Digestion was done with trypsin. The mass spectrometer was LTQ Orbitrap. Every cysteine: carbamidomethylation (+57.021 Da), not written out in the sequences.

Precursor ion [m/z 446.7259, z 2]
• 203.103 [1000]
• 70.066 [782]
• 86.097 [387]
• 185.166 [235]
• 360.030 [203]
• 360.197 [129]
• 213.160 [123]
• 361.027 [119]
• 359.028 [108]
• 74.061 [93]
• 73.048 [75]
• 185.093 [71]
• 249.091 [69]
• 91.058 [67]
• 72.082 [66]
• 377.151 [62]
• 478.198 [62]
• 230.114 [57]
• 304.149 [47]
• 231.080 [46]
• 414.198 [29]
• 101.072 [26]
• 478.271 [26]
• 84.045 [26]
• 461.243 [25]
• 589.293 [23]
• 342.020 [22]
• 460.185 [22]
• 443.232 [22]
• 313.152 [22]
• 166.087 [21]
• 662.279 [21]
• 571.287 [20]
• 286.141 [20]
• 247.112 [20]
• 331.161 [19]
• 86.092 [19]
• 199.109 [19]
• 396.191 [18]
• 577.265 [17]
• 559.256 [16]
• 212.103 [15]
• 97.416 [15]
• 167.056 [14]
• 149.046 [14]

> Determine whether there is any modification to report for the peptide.
Yes, report oxidation on M3.

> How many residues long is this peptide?
The peptide has 8 residues.

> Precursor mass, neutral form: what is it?
By the relation M = (m/z − 1.00728) × 2, M is 891.437 Da.

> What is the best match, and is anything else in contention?
IVM[+15.9949]TQTPS
Confidence: 0.95
Not ruled out: none

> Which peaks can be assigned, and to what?
70.07,imm P
72.08,imm V
74.06,imm T
84.05,imm Q-NH3
86.10,imm L/I
101.07,imm Q
185.09,y2-H2O
185.17,a2
199.11,int TP
203.10,y2
212.10,int TQ-H2O
213.16,b2
230.11,int TQ
231.08,int M[+15.9949]T-H2O
247.11,int VM[+15.9949]
249.09,int M[+15.9949]T
286.14,y3-H2O
304.15,y3
313.15,int TQT-H2O
331.16,int TQT
360.20,b3
377.15,int M[+15.9949]TQ
414.20,y4-H2O
443.23,b4-H2O
461.24,b4
478.20,int M[+15.9949]TQT
571.29,b5-H2O
662.28,y6-H2O

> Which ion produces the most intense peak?
For m/z 203.103, the assignment is y2: the last 2 residues (PS), charge 1+.